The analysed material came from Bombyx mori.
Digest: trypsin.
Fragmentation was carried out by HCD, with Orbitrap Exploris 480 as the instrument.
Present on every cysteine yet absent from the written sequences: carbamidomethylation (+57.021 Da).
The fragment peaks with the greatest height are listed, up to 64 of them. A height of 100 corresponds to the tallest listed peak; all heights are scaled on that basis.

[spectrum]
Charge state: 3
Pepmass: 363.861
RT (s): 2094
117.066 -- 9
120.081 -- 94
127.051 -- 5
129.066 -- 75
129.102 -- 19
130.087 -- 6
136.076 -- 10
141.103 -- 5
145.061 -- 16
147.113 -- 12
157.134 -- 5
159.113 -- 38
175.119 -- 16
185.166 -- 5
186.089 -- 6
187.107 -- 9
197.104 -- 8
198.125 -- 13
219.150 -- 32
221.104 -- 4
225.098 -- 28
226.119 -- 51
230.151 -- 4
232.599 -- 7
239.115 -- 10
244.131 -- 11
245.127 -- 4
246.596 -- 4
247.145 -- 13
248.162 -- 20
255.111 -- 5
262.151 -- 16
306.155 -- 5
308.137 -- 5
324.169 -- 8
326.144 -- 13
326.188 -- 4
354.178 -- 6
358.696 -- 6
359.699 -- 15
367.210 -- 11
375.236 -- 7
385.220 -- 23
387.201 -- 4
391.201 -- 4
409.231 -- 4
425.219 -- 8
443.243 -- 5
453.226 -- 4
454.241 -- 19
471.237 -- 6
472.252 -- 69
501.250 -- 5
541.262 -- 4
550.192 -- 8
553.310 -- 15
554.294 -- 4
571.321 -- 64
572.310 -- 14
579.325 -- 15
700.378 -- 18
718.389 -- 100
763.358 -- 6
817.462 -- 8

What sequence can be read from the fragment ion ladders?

The precursor m/z of 363.861 at charge 3+ translates to a neutral mass of 1088.561 Da.

y fragments, read from the C-terminus, starting with one water and one proton (19.018):
y1 147.113: +128.095 = K
y2 248.162: +101.049 = T
y3 385.220: +137.058 = H
y4 472.252: +87.032 = S
y5 571.321: +99.069 = V
y6 718.389: +147.068 = F
y7 817.462: +99.073 = V
Gap from the last y ion to MH+: 272.11 = a gap, left open

The b series goes from the N-terminus, and its starting value is a proton (1.007):
b 129.066: +128.059 = a gap that may be Q, or A + G (this step gives no order)
b 186.089: +57.023 = G

b 186.089 plus y 817.462 differs from the neutral mass plus two protons by 87.02 = S

Combined: <128.059>GSVFVSHTK. These steps give only the mass of each gap.

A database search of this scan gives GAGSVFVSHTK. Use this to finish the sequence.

128.059 = GA (calculated 128.059)
The whole peptide comes to 1088.561 Da, against 1088.561 measured.

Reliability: almost certain, 99%
Peaks accounted for:
m/z 718.389: y6
m/z 120.081: F immonium
m/z 129.066: b2
m/z 472.252: y4
m/z 571.321: y5
m/z 226.119: int(GSV-H2O)
m/z 159.113: int(SV-CO)
m/z 219.150: int(VF-CO)
m/z 225.098: int(SH)
m/z 385.220: y3
m/z 248.162: y2
m/z 454.241: y4-H2O
m/z 129.102: y1-H2O
m/z 700.378: y6-H2O
m/z 145.061: int(GS)
m/z 359.699: y6++
m/z 553.310: y5-H2O
m/z 247.145: int(VF)
m/z 326.144: int(SHT)
m/z 147.113: y1
m/z 244.131: int(GSV)
m/z 367.210: y3-H2O
m/z 239.115: int(HT)
m/z 187.107: int(SV)
m/z 117.066: int(GS-CO)
m/z 324.169: int(VSH)
m/z 817.462: y7
m/z 425.219: int(VSHT)
m/z 197.104: int(SH-CO)
m/z 354.178: b5-H2O
m/z 130.087: y1-NH3
m/z 186.089: b3
m/z 471.237: int(FVSH)
m/z 501.250: b6-H2O
m/z 306.155: int(VSH-H2O)
m/z 127.051: int(GS-H2O)
m/z 255.111: b4-H2O
m/z 308.137: int(SHT-H2O)
m/z 409.231: y7++
m/z 554.294: y5-NH3
m/z 230.151: y2-H2O
m/z 221.104: int(HT-H2O)
m/z 391.201: int(GSVF)